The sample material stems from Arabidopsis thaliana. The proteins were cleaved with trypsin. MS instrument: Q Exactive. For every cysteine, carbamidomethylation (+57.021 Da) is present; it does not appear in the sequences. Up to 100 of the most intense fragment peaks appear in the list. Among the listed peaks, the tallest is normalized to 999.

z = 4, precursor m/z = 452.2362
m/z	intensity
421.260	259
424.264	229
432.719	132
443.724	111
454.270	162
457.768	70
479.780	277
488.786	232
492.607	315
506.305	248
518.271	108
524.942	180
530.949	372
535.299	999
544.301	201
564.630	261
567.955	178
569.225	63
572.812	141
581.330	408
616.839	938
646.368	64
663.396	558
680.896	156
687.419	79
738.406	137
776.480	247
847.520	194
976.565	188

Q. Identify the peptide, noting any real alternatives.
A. NTDDKAGQEALKNVFR (prob. 0.99)

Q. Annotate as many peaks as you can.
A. y4 (535.299) | y11²⁺ (616.839) | y5 (663.396) | y10²⁺ (581.330) | y14³⁺ (530.949) | y13³⁺ (492.607) | y8-H2O²⁺ (479.780) | y15³⁺ (564.630) | y3 (421.260) | y6 (776.480) | y8²⁺ (488.786) | y7²⁺ (424.264) | y9-NH3²⁺ (544.301) | y7 (847.520) | y8 (976.565) | y12³⁺ (454.270) | y12²⁺ (680.896) | y10-NH3²⁺ (572.812) | y13²⁺ (738.406) | y4-NH3 (518.271) | y5-NH3 (646.368)

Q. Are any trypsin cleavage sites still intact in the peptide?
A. Missed cleavage count: 2; located after K5 and K12.

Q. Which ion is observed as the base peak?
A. The ion y4 accounts for m/z 535.299: the last 4 residues (NVFR), charge 1+.

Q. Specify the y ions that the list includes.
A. y3, y4, y5, y6, y7, y8, y10, y11, y12, y13, y14 and y15.

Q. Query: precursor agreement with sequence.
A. From the calculated m/z, 452.2340, an error of +4.9 ppm follows.